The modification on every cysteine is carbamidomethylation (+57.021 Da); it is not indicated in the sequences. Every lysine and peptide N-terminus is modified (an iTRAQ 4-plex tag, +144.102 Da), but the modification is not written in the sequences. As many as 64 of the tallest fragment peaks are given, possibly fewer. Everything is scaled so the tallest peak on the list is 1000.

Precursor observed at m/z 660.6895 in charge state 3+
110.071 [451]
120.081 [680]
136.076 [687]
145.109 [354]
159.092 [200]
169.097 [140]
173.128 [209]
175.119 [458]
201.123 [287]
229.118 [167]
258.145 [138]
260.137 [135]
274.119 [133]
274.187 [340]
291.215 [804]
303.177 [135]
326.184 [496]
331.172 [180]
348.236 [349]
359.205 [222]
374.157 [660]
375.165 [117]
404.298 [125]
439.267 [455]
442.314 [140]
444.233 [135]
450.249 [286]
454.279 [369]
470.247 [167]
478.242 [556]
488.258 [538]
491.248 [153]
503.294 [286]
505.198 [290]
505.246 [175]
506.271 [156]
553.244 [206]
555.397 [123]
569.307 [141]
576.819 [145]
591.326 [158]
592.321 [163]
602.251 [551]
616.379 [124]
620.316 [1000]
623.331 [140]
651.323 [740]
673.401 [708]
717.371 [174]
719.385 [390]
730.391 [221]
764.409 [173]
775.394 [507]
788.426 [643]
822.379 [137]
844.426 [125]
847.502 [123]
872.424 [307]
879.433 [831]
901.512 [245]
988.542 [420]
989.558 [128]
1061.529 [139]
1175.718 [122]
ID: GNTAYLDISLDGLSIQR (99%)
Mods: only the fixed ones
Calculated mass: 1979.0446 Da
Mass error: +1.1 ppm
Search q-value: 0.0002
Neutral mass: 1979.047 Da
Order taken from the database: G1-A4, S14-I15
Fragment ions:
136.076: Imm-Y
145.109: tag ion
175.119: y1
258.145: int GLS
303.177: y2
470.247: b4-H2O
488.258: b4
503.294: y4
616.379: y5
623.331: a5
651.323: b5
673.401: y6
764.409: b6
788.426: y7
879.433: b7
901.512: y8
988.542: y9
1061.529: b9-H2O

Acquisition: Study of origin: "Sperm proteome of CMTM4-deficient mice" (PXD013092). Source organism: Mus musculus. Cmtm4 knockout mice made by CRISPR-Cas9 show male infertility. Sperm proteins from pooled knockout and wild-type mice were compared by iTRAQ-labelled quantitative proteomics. The sample: material: sperm; itraq mix: Cmtm4 knockout and wild type. Proteolytic enzyme: trypsin. Source instrument: Q Exactive.